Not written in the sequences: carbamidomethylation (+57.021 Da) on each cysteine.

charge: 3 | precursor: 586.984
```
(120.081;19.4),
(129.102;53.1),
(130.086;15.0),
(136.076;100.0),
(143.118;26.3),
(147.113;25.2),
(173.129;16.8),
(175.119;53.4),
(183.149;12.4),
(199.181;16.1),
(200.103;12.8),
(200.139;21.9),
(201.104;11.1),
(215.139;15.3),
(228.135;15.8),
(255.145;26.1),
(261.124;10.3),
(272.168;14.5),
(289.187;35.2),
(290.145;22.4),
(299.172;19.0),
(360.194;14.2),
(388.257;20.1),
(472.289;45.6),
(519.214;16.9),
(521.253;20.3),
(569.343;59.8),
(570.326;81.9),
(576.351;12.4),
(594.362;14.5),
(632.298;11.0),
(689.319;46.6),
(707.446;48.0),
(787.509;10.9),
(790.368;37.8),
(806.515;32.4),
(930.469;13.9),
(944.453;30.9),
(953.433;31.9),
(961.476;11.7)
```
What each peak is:
| m/z | ion |
|---|---|
| 136.076 | imm(Y) |
| 175.119 | y1 |
| 290.145 | y2 |
| 519.214 | y4 |
| 576.351 | b6-H2O |
| 594.362 | b6 |
| 632.298 | y5 |
| 689.319 | y6 |
| 707.446 | b7 |
| 790.368 | y7 |
| 806.515 | b8 |
| 953.433 | y8 |
Assignment: KGLPPTLVYTGLNDDR
Chance of being right: 99%
Alternatives: none close
Chemical formula: C78H127N21O25
Calculated mass: 1757.9312 Da
Backbone bonds with an ion: 9 of 15
Neutral mass: 1757.930 Da
Order taken from the database: K1-T6, N13-D14

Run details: The sample: organism: Metallosphaera javensis; material: whole cells; treatment: none (host monoculture). The proteins were cleaved with trypsin. Spectra from Orbitrap Exploris 480, fragmentation method HCD.